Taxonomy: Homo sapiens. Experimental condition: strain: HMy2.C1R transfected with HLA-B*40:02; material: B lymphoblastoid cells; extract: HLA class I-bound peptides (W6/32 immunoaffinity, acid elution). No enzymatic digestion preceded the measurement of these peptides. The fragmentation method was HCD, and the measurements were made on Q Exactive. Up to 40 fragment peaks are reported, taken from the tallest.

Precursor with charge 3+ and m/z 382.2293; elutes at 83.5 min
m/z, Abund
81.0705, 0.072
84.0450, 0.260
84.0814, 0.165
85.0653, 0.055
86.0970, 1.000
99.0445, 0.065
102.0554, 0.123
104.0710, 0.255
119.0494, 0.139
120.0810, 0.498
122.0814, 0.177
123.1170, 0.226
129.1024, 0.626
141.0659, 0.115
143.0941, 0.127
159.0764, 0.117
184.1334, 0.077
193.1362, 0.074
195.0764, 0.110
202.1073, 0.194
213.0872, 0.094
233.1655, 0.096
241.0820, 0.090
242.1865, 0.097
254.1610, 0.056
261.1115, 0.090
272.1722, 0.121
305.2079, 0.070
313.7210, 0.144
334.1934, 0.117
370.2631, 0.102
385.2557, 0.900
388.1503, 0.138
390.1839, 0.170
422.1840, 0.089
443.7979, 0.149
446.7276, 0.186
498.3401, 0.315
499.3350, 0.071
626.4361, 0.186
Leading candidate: EEFLKLPRL
Estimated confidence: 0.99
Modifications: none | Elemental formula: C54H89N13O14 | Monoisotopic mass: 1143.6652 Da | Matched intensity: 55% | Bond coverage: 5 of 8 | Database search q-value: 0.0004 | Source protein: Influenza virus NS1A-binding protein (IVNS1ABP, Q9Y6Y0) | Protein positions: 168-176 | Organism: Homo sapiens | Order not fixed by the main ion series: P7-L9
Fragment matches:
imm. L/I: 86.0970
y(3): 385.2557
imm. F: 120.0810
y(4): 498.3401
imm. E-H2O: 84.0450
y(5): 626.4361
imm. K-NH3: 84.0814
y(7)++: 443.7979
y(5)++: 313.7210
b(3)-H2O: 388.1503
a(1): 102.0554
y(6)++: 370.2631
LK internal: 242.1865
b(2)-H2O: 241.0820
y(5)-NH3++: 305.2079
PR internal: 254.1610